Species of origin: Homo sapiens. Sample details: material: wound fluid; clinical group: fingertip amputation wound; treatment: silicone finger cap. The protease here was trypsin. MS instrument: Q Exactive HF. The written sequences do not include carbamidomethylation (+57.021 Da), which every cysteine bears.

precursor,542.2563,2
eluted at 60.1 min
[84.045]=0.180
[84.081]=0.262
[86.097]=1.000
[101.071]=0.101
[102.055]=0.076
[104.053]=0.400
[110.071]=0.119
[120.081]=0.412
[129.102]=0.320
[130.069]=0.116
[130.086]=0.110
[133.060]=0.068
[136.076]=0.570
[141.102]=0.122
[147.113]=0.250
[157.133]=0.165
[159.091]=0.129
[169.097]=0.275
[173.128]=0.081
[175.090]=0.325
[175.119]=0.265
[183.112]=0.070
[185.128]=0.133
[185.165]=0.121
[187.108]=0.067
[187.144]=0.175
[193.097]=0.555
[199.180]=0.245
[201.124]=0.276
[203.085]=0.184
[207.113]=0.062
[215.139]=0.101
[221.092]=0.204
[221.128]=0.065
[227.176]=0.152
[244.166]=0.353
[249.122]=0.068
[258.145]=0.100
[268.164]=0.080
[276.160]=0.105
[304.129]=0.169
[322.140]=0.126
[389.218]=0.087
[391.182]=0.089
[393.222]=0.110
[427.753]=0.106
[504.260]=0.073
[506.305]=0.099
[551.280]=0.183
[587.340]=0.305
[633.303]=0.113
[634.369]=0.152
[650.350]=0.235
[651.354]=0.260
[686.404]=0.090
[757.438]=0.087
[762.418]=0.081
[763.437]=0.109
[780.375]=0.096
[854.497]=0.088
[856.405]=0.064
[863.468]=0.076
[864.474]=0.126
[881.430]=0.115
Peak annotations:
- Imm-E-H2O, 84.045
- Imm-K-NH3, 84.081
- Imm-L/I, 86.097
- Imm-E, 102.055
- Imm-M, 104.053
- Imm-F, 120.081
- y1-H2O, 129.102
- y1-NH3, 130.086
- y1, 147.113
- a2, 175.090
- b2, 203.085
- y2-H2O, 258.145
- y2, 276.160
- b3, 304.129
- y3, 391.182
- y4, 504.260
- y5, 633.303
- y6, 780.375
- y7, 881.430
Candidate: MATFEIDEK, secure, 99%
PTMs: none; Calculated monoisotopic mass: 1082.4954 Da; Bonds covered: 7 of 8; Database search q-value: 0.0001; Organism: Homo sapiens; Observed mass: 1082.498 Da